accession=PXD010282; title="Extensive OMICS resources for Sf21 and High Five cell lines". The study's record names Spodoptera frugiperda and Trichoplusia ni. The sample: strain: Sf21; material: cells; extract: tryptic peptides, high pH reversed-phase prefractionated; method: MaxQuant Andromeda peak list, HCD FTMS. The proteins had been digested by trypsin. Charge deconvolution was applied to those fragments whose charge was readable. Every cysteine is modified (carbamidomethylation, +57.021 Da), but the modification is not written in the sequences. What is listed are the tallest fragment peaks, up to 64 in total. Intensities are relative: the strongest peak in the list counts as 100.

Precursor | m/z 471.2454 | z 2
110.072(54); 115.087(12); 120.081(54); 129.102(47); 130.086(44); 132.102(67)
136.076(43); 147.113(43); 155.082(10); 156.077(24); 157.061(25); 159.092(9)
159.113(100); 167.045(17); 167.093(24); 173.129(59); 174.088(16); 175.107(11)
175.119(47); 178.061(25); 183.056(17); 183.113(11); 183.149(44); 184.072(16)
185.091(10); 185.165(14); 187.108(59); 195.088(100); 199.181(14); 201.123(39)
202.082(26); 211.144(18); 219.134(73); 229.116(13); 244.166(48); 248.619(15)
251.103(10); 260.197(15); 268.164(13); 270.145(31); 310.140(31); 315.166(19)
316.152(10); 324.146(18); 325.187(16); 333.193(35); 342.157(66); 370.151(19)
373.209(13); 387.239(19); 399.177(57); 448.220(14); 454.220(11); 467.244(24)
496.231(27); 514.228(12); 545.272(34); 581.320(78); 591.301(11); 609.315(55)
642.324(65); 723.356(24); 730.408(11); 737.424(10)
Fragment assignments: b2 195.088; a6 581.320; y2 219.134; y1 132.102; b3 342.157; b4 399.177; b6 609.315; imm(H) 110.072; imm(F) 120.081; y2-H2O 201.123; b5 496.231; b7 723.356; a2 167.093; y3-H2O 315.166; b3-H2O 324.146; internal-PIN 325.187; b5++ 248.619; internal-GPI 268.164; b6-H2O 591.301; y3-NH3 316.152
Leading candidate: GHFGPINSL, 99%
Modified residues: none | Elemental formula: C43H64N12O12 | Precursor mass error: -0.4 ppm | Bonds covered: 7 of 8 | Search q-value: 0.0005 | Peptide ends: one end was not made by the enzyme | Order not fixed by the main ion series: G1-H2